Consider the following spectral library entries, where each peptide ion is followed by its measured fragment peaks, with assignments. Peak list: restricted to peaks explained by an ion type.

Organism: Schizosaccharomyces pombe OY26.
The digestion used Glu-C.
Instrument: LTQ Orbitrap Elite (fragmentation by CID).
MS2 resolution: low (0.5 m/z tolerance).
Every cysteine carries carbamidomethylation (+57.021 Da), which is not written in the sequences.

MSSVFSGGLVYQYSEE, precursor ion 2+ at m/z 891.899
364.20: 0.07 [y3]
524.40: 0.07 [a5]
527.39: 0.19 [y4]
528.48: 0.06 [y4 iso1]
637.34: 0.07 [y5-H2O]
639.39: 0.04 [b6]
655.57: 0.11 [y5]
818.28: 1.00 [y6]
838.57: 0.06 [a9]
848.54: 0.14 [b9-H2O]
947.39: 0.31 [b10-H2O]
948.47: 0.05 [b10-H2O iso1]
965.55: 0.62 [b10]
1087.52: 0.08 [y9]
1128.75: 0.17 [b11]
1144.59: 0.07 [y10]
1213.71: 0.06 [y11-H2O]
1231.73: 0.29 [y11]
1256.86: 0.19 [b12]
1378.84: 0.06 [y12]
1401.85: 0.06 [b13-H2O]
1419.84: 0.26 [b13]
1506.68: 0.08 [b14]
1635.88: 0.16 [b15]
ID confidence: 99%

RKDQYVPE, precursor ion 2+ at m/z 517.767
245.04: 0.77 [y2]
382.28: 0.03 [b3-H2O]
400.21: 0.02 [b3]
444.27: 0.06 [b7²⁺]
691.25: 0.03 [b5]
692.43: 0.01 [b5 iso1]
762.32: 0.03 [a6]
790.36: 1.00 [b6]
791.35: 0.34 [b6 iso1]
ID confidence: 99%

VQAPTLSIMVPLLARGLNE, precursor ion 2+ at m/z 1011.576
588.25: 0.04 [y5]
610.40: 0.03 [b6]
659.38: 0.07 [y6]
660.33: 0.03 [y6 iso1]
679.42: 0.02 [b7-H2O]
772.59: 0.04 [y7]
773.43: 0.02 [y7 iso1]
810.54: 0.03 [b8]
853.54: 0.03 [y16-H2O²⁺]
898.49: 0.06 [y17²⁺]
923.51: 0.02 [b9-H2O]
941.46: 0.04 [b9]
942.51: 0.02 [b9 iso1]
964.62: 0.02 [y9-H2O]
965.58: 0.03 [y9-NH3]
982.59: 1.00 [y9]
983.58: 0.46 [y9 iso1]
1040.55: 0.06 [b10]
1041.60: 0.04 [b10 iso1]
1081.67: 0.20 [y10]
1082.70: 0.14 [y10 iso1]
1212.69: 0.27 [y11]
1325.78: 0.08 [y12]
1326.86: 0.08 [y12 iso1]
1363.91: 0.02 [b13]
1412.91: 0.18 [y13]
1413.95: 0.10 [y13 iso1]
1525.97: 0.03 [y14]
1526.97: 0.02 [y14 iso1]
1724.08: 0.04 [y16]
1725.07: 0.04 [y16 iso1]
ID confidence: 99%

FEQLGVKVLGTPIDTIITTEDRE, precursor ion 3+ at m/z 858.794
304.07: 0.11 [y2]
419.14: 0.16 [y3]
548.15: 0.21 [y4]
549.24: 0.08 [y4 iso1]
649.25: 0.47 [y5]
650.25: 0.10 [y5 iso1]
674.21: 0.17 [b6]
750.30: 1.00 [y6]
751.32: 0.30 [y6 iso1]
800.05: 0.30 [b15²⁺]
810.20: 0.54 [y22³⁺ or b22³⁺]
863.38: 0.40 [y7]
901.44: 0.12 [b8]
912.97: 0.13 [b17²⁺]
976.48: 0.16 [y8]
977.52: 0.09 [y8 iso1]
996.52: 0.14 [b9-H2O]
1014.55: 0.30 [b9]
1015.48: 0.14 [b9 iso1]
1029.31: 0.14 [y19²⁺]
1071.72: 0.08 [b10]
1077.50: 0.12 [y9]
1172.59: 0.34 [b11]
1173.64: 0.23 [b11 iso1]
1192.57: 0.14 [y10]
ID confidence: 99%